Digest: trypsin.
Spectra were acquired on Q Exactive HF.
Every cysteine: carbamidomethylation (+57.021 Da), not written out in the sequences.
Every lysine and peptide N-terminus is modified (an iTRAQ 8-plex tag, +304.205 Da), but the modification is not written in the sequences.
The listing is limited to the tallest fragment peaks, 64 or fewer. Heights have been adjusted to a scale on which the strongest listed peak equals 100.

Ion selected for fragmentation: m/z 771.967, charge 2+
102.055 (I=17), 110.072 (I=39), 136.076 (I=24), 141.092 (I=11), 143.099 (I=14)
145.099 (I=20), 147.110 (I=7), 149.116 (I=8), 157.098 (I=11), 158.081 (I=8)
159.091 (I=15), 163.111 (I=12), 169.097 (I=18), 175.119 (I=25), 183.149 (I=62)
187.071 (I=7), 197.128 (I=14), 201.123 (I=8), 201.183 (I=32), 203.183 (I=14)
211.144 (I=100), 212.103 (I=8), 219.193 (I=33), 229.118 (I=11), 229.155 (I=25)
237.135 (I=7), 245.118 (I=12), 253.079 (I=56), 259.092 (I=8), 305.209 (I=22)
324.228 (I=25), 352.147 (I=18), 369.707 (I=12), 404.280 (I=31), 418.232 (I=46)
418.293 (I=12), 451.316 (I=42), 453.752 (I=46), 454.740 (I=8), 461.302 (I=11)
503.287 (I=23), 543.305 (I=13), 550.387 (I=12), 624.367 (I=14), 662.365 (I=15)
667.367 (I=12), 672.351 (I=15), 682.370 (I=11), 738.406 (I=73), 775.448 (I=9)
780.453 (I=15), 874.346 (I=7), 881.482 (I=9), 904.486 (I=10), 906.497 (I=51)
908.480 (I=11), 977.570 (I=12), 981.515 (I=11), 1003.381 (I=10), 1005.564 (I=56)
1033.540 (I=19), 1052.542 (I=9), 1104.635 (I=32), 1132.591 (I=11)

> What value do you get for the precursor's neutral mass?
1541.919 Da, found by subtracting 1.00728 from the m/z and multiplying the difference by 2.

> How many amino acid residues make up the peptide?
It has 12 residues.

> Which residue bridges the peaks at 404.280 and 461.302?
The separation is 57.022, consistent with glycine (G) at residue mass 57.021.

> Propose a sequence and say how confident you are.
- VGYNPAVVPIIP (secure, 99%)

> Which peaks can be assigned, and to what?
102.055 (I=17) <n/a>, 110.072 (I=39) <n/a>, 136.076 (I=24) <imm Y>, 141.092 (I=11) <n/a>, 143.099 (I=14) <n/a>
145.099 (I=20) <n/a>, 147.110 (I=7) <n/a>, 149.116 (I=8) <n/a>, 157.098 (I=11) <n/a>, 158.081 (I=8) <n/a>
159.091 (I=15) <n/a>, 163.111 (I=12) <n/a>, 169.097 (I=18) <n/a>, 175.119 (I=25) <n/a>, 183.149 (I=62) <n/a>
187.071 (I=7) <n/a>, 197.128 (I=14) <n/a>, 201.123 (I=8) <n/a>, 201.183 (I=32) <n/a>, 203.183 (I=14) <n/a>
211.144 (I=100) <y2-18>, 212.103 (I=8) <n/a>, 219.193 (I=33) <n/a>, 229.118 (I=11) <n/a>, 229.155 (I=25) <y2>
237.135 (I=7) <n/a>, 245.118 (I=12) <n/a>, 253.079 (I=56) <n/a>, 259.092 (I=8) <n/a>, 305.209 (I=22) <n/a>
324.228 (I=25) <y3-18>, 352.147 (I=18) <n/a>, 369.707 (I=12) <n/a>, 404.280 (I=31) <b1>, 418.232 (I=46) <n/a>
418.293 (I=12) <n/a>, 451.316 (I=42) <n/a>, 453.752 (I=46) <n/a>, 454.740 (I=8) <n/a>, 461.302 (I=11) <b2>
503.287 (I=23) <n/a>, 543.305 (I=13) <n/a>, 550.387 (I=12) <n/a>, 624.367 (I=14) <b3>, 662.365 (I=15) <n/a>
667.367 (I=12) <n/a>, 672.351 (I=15) <n/a>, 682.370 (I=11) <n/a>, 738.406 (I=73) <b4>, 775.448 (I=9) <n/a>
780.453 (I=15) <n/a>, 874.346 (I=7) <n/a>, 881.482 (I=9) <n/a>, 904.486 (I=10) <n/a>, 906.497 (I=51) <b6>
908.480 (I=11) <n/a>, 977.570 (I=12) <a7>, 981.515 (I=11) <n/a>, 1003.381 (I=10) <n/a>, 1005.564 (I=56) <b7>
1033.540 (I=19) <n/a>, 1052.542 (I=9) <n/a>, 1104.635 (I=32) <b8>, 1132.591 (I=11) <n/a>

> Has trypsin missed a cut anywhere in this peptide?
Zero.

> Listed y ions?
y2.

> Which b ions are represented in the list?
b1, b2, b3, b4, b6, b7 and b8.

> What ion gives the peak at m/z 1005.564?
For m/z 1005.564, the assignment is b7: the first 7 residues (VGYNPAV), charge 1+.